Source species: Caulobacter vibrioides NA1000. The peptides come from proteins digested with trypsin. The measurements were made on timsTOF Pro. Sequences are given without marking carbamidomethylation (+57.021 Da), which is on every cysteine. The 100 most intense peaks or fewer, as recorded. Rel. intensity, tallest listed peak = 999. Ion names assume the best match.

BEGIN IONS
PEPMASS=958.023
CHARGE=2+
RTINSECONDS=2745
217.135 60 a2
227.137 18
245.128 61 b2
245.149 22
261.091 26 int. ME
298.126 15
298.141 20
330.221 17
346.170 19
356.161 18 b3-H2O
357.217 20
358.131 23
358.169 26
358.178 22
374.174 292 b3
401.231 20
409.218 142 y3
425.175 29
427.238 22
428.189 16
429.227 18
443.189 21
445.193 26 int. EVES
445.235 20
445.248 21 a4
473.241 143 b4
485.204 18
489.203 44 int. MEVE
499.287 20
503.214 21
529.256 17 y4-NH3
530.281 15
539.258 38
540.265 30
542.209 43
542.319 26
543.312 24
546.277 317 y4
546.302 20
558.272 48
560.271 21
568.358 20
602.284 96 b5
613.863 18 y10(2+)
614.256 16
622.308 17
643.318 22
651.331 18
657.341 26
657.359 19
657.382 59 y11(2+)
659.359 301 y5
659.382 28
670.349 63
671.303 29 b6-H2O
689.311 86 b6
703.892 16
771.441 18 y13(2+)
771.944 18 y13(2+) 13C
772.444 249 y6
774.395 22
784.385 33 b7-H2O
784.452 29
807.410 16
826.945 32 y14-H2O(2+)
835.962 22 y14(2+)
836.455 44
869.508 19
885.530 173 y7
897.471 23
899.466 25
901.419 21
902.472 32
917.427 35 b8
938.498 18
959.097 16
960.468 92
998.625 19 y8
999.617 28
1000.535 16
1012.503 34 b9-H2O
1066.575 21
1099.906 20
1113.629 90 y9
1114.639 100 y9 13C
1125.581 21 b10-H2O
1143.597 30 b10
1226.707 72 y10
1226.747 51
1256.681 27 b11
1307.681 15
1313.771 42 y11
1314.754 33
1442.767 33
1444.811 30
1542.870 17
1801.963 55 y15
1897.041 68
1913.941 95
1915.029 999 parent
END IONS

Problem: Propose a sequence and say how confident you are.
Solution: LMEVESIDLLLIHSFR, confident, 99%